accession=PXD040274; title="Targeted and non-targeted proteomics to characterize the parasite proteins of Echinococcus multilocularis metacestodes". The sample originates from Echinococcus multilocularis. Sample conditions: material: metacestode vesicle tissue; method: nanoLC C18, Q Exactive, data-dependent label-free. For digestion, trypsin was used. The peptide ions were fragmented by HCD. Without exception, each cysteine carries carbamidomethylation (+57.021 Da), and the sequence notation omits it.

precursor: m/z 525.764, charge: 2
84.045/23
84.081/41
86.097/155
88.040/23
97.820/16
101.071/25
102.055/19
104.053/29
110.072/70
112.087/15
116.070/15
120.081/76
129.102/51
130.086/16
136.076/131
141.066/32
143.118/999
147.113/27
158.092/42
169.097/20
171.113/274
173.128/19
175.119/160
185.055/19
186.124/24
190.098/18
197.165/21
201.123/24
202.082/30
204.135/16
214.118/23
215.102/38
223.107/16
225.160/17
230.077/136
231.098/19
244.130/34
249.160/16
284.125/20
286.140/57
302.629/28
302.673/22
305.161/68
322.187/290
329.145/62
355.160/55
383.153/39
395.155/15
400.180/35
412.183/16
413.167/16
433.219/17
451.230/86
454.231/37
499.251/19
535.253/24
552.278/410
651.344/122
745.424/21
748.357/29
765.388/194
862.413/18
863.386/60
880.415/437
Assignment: AVDNVTEFR
Confidence: 99%
Chemical formula: C45H71N13O16
Theoretical neutral mass: 1049.5142 Da
Explained intensity: 79%
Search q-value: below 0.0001
From protein: Glutamate dehydrogenase (A0A068Y8H1)
Position in protein: 77-85
Protein's organism: Echinococcus multilocularis
Matched peaks: 175.119 is y1, 322.187 is y2, 451.230 is y3, 552.278 is y4, 651.344 is y5, 765.388 is y6, 880.415 is y7, 171.113 is b2, 286.140 is b3, 400.180 is b4, 499.251 is b5, 158.092 is y1-NH3, 305.161 is y2-NH3, 433.219 is y3-H2O, 535.253 is y4-NH3, 748.357 is y6-NH3, 862.413 is y7-H2O, 863.386 is y7-NH3, 383.153 is b4-NH3, 143.118 is a2, 173.128 is VT-CO internal, 186.124 is NV-CO internal, 201.123 is VT internal, 202.082 is DN-CO internal, 214.118 is NV internal, 215.102 is VD internal, 230.077 is DN internal, 231.098 is TE internal, 329.145 is VDN internal, 84.045 is imm E-H2O, 88.040 is imm D, 102.055 is imm E, 112.087 is imm R-NH3, 120.081 is imm F